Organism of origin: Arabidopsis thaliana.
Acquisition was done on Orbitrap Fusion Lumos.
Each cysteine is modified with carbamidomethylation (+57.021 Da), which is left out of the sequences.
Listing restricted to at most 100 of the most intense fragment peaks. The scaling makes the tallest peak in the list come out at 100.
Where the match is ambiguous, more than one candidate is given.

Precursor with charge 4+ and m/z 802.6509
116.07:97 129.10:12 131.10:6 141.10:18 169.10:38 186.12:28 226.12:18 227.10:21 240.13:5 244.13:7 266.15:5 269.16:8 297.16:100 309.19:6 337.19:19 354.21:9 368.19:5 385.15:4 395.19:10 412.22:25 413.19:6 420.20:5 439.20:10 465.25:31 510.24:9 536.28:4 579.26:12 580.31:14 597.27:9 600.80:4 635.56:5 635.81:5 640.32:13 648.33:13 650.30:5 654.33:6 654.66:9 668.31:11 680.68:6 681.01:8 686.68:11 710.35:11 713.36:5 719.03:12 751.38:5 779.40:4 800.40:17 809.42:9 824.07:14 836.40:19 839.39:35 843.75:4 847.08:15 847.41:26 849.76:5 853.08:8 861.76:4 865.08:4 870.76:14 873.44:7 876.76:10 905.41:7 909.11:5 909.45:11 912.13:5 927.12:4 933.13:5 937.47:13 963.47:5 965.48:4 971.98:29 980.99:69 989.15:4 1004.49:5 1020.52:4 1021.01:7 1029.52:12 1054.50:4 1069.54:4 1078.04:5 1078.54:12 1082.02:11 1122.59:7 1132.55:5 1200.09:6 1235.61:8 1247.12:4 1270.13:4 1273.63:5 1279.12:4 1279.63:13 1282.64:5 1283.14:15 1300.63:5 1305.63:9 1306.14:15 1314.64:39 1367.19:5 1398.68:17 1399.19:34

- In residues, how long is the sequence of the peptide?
  Peptide length = 30 residues.

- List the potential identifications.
  - KDSEHLEPQSKPLQQQSPPPM(ox)ASAPAPAQP, 99%

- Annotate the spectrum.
  297.16 y3-H2O | 116.07 y1 | 980.99 b17(2+) | 1314.64 b24(2+) | 169.10 AP internal | 839.39 b7 | 1399.19 b26(2+) isotope | 465.25 PAPAQ internal | 971.98 b17-H2O(2+) | 412.22 y4 | 227.10 b2-NH3 | 337.19 APAP internal | 141.10 AP-CO internal | 226.12 b2-H2O | 800.40 b21(3+) | 1398.68 b26(2+) | 1306.14 b24-H2O(2+) isotope | 824.07 b22(3+) | 580.31 y6 | 1279.63 b11 | 937.47 b16(2+) | 640.32 b11(2+) | 1078.54 b19(2+) isotope | 1029.52 b18(2+) | 719.03 b19(3+) | 710.35 b6 | 686.68 b18(3+) | 909.45 b25(3+) isotope | 395.19 y4-NH3 | 876.76 b24(3+) | 439.20 PPPM(ox) internal | 597.27 b5 | 510.24 PPPM(ox)A internal | 654.66 b17(3+) isotope | 1305.63 b24-H2O(2+) | 809.42 y9 | 853.08 b23(3+) | 1235.61 b22(2+) | 873.44 b15(2+) | 244.13 b2 | 1021.01 b18-NH3(2+) | 1200.09 b21(2+) | 413.19 PPM(ox)A internal | 654.33 b17(3+) | 1132.55 y12-H2O | 909.11 b25(3+) | 240.13 APA internal | 751.38 b20(3+) | 1078.04 b19(2+) | 368.19 APAQ internal | 420.20 b7(2+) | 266.15 PAP internal | 1270.13 b23-H2O(2+) | 1279.12 b23(2+) | 1020.52 b18-H2O(2+) | 1069.54 b19-NH3(2+)

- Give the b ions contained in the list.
  b2, b5, b6, b7, b11, b15, b16, b17, b18, b19, b20, b21, b22, b23, b24, b25 and b26.

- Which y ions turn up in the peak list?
  y1, y4, y6 and y9.

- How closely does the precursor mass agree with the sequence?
  The computed m/z is 802.6489; the error is therefore +2.5 ppm.